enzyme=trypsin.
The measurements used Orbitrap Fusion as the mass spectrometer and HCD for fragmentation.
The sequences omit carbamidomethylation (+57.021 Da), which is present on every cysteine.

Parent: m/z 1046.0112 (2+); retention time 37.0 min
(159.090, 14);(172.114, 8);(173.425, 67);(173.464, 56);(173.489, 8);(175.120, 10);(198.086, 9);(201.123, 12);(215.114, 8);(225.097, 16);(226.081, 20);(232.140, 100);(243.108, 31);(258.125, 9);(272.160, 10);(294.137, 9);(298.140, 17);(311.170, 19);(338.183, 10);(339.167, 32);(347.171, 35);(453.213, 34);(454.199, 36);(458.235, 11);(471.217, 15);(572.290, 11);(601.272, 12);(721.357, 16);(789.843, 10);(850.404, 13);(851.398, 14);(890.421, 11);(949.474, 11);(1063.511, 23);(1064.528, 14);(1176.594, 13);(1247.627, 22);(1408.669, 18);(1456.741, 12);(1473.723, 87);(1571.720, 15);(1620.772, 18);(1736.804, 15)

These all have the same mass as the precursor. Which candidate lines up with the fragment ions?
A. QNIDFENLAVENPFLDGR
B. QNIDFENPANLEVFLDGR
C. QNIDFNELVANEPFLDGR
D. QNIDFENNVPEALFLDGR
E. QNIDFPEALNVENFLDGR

QNIDFPEALNVENFLDGR, option E. Per candidate, the matched b and y ions number 7 for A, 7 for B, 7 for C, 7 for D and 13 for E.

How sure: near certain, 99%
Ions assigned: y1 175.120 | y2 232.140 | y3 347.171 | y6 721.357 | y7 850.404 | y8 949.474 | y9 1063.511 | y10 1176.594 | y11 1247.627 | y13 1473.723 | y14 1620.772 | b2 243.108 | b4 471.217 | b2-H2O 225.097 | b2-NH3 226.081 | b3-H2O 338.183 | b3-NH3 339.167 | b4-H2O 453.213 | b4-NH3 454.199 | b5-NH3 601.272 | a2 215.114 | internal PEA 298.140